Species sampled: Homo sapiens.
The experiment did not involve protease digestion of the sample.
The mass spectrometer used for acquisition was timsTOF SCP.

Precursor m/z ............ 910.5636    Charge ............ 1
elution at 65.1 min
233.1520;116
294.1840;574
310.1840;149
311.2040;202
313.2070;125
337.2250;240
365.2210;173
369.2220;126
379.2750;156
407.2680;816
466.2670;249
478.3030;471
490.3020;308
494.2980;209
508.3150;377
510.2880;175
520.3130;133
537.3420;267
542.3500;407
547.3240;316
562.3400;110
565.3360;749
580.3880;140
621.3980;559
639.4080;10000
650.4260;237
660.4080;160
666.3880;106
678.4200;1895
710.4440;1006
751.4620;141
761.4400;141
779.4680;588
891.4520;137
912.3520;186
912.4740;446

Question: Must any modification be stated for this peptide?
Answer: No, there is none to report.

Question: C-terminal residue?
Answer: That is leucine or isoleucine (L/I).

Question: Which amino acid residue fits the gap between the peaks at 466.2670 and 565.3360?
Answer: A difference of 99.0690 is observed; it matches valine (V), residue mass 99.0684.

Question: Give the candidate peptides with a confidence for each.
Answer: SLAPPVLTL [very strong]

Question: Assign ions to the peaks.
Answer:
233.15: y2+
294.18: internal-PPV
365.22: internal-APPV
407.27: internal-PPVL
466.27: b5+
508.32: internal-PPVLT
537.34: a6+
542.35: y5+
547.32: b6-H2O+
565.34: b6+
621.40: y6-H2O+
639.41: y6+
650.43: a7+
660.41: b7-H2O+
678.42: b7+
710.44: y7+
751.46: a8+
779.47: b8+

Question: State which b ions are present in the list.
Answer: b5, b6, b7 and b8.